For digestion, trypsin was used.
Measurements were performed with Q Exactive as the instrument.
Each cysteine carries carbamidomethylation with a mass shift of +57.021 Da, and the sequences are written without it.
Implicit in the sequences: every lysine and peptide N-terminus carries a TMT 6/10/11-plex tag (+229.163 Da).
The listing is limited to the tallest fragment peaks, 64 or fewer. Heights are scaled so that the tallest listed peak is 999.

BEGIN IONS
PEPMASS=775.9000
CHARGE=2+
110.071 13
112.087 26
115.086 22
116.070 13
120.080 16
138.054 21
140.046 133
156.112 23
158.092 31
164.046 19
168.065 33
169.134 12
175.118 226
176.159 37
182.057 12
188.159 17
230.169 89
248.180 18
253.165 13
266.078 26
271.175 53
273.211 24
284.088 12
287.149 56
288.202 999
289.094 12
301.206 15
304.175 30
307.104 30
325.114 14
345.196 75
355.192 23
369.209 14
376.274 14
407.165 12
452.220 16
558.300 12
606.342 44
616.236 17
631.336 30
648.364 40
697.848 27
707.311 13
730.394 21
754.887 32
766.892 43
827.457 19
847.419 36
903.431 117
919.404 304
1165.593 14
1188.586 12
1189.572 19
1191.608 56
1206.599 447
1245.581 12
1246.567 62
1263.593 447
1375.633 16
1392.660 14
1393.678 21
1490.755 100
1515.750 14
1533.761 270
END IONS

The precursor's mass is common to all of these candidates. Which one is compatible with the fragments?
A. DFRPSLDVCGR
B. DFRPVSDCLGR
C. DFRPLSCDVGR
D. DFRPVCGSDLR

Answer: D, DFRPVCGSDLR. Matched b and y ions by option: 6 for A, 7 for B, 6 for C and 9 for D.

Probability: 99%
Fragment ions: 288.202 (y2), 1263.593 (b9), 1206.599 (y10), 175.118 (y1), 903.431 (y8), 230.169 (tag ion), 345.196 (b1), 1246.567 (b9-NH3), 271.175 (y2-NH3), 766.892 (parent-H2O 2+), 648.364 (b3), 158.092 (y1-NH3), 304.175 (internal-FR), 631.336 (b3-NH3), 112.087 (immonium R-NH3), 827.457 (b5-NH3), 1189.572 (y10-NH3), 616.236 (internal-PVCGSD), 120.080 (immonium F), 452.220 (y8 2+), 707.311 (y6), 1188.586 (y10-H2O), 1245.581 (b9-H2O)